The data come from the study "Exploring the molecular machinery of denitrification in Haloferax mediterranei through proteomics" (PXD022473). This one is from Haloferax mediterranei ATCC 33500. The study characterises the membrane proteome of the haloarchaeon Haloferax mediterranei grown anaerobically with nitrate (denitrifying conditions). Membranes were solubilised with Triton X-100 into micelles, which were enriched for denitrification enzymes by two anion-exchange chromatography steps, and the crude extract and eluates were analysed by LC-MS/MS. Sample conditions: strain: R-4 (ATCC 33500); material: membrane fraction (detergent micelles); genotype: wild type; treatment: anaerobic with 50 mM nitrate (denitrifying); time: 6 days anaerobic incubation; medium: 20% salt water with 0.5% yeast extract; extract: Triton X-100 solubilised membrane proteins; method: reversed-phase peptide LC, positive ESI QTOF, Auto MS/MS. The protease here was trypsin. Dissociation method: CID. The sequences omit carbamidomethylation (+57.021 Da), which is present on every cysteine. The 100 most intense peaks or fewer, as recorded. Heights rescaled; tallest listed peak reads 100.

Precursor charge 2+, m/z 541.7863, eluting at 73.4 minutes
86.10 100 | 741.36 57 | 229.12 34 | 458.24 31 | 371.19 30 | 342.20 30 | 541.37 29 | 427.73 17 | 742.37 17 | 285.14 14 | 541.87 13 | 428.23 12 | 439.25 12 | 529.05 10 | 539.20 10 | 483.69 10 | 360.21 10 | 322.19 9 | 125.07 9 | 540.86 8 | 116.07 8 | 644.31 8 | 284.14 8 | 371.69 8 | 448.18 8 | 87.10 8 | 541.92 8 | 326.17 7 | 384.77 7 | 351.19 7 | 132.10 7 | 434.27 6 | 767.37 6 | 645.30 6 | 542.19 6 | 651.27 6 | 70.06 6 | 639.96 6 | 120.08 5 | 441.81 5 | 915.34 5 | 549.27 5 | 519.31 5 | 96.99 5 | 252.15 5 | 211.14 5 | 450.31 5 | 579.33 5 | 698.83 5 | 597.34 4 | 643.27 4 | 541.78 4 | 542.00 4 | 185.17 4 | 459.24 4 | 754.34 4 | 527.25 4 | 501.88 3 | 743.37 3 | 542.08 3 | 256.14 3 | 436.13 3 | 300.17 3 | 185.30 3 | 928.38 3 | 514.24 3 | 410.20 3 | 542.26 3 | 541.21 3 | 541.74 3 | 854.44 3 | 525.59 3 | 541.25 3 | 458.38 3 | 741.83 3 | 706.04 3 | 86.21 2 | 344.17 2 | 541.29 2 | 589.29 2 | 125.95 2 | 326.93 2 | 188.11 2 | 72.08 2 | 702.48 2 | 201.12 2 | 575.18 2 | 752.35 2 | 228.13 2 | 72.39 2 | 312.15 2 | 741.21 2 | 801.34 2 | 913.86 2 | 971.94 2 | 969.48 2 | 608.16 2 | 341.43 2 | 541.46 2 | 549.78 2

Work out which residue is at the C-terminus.
Arginine, symbol R.

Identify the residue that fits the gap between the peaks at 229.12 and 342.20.
The gap is 113.08, which matches leucine or isoleucine (L/I), residue mass 113.08.

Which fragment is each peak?
y4 (458.24); y5 (644.31); y6 (741.36); y6^2 (371.19); y7 (854.44); y7^2 (427.73); y8 (969.48); b2 (229.12); b3 (342.20); b4 (439.25); a2 (201.12); P immonium (70.06); L/I immonium (86.10); y6^2+i (371.69); y7^2+i (428.23); y4+i (459.24); y5+i (645.30); y6+i (742.37); y6+2i (743.37)

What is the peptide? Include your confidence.
LDIPWPGER (confidence 99%)

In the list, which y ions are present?
y4, y5, y6, y7 and y8.

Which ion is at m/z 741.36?
The m/z 741.36 peak is y6, meaning the last 6 residues (PWPGER), charge 1+.

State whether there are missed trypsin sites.
Zero.

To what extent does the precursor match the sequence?
That is an error of +2.2 ppm, since the calculated m/z is 541.7851.